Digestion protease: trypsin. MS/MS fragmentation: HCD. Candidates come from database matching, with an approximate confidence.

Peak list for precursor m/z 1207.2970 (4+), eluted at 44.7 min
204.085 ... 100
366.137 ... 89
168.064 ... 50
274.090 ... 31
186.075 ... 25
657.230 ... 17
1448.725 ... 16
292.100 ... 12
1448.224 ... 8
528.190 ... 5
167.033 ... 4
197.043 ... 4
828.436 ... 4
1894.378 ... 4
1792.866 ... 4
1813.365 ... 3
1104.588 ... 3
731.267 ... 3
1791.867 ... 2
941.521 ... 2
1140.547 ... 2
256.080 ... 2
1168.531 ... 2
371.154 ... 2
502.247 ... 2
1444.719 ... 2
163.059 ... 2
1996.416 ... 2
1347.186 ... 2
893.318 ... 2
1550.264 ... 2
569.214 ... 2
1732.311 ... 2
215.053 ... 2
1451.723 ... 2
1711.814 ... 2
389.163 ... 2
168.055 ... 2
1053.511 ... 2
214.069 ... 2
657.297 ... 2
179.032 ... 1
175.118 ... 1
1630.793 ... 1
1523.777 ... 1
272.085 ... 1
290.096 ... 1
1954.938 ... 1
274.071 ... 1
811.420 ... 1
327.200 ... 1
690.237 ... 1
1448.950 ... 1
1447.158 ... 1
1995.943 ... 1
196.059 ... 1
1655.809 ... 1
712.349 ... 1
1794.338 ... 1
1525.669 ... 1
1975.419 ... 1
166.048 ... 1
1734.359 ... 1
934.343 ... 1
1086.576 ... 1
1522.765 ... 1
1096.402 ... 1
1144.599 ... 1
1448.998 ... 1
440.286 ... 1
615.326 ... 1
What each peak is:
175.118	y(1) +R
290.096	b(3) +SDS
389.163	b(4) +V
502.247	b(5) +I
615.326	b(6) +L
828.436	b(8) +NV
941.521	b(9) +L
1104.588	b(10) +Y
1444.719	b(14)
272.085	b(3)-H2O
371.154	b(4)-H2O
712.349	b(7)-NH3
811.420	b(8)-NH3
1086.576	b(10)-H2O
168.064	ox HexNAc-2H2O
186.075	ox HexNAc-H2O
204.085	ox HexNAc
366.137	ox HexHexNAc
528.190	ox Hex2HexNAc
1448.224	Y1++
1630.793	Y3++
1711.814	Y4++
327.200	internal-LNV
440.286	internal-VILN
1448.725	Y1++ isotope
Candidate: SDSVILNVLYGPDAPTISPLNTSYR, glycosylated (about 2134 Da of glycan, composition uncertain)
Probability correct: 0.90
Precursor neutral mass: 4825.159 Da